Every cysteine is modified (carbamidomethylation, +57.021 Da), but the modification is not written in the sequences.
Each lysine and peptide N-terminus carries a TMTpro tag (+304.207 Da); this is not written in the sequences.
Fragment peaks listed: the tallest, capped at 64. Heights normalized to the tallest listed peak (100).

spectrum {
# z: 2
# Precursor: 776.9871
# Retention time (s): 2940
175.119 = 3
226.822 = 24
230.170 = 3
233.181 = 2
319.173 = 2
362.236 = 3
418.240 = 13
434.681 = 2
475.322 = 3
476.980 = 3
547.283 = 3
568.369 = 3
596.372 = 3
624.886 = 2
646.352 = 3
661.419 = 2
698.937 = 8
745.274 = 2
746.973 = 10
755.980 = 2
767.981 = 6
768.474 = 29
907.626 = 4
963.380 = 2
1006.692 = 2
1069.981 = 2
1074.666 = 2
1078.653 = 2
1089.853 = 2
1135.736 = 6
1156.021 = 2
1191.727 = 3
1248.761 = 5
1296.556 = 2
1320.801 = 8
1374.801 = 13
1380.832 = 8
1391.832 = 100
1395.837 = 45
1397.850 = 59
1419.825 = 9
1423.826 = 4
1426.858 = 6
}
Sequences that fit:
- GIKVEVSGR 99%
Modifications: only the fixed ones
Error: +0.2 ppm
Share of listed intensity explained: 22%
Bonds covered: 8 of 8
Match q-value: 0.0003
Order taken from the database: none
Fragment annotation:
175.119	y1
319.173	y3
418.240	y4
547.283	y5
646.352	y6
1078.653	y7
1191.727	y8
596.372	y8++
362.236	b1
475.322	b2
907.626	b3
1006.692	b4
1135.736	b5
568.369	b5++
661.419	b7++
767.981	parent-H2O++
768.474	parent-NH3++

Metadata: Digestion enzyme: trypsin. Which instrument? Orbitrap Fusion Lumos.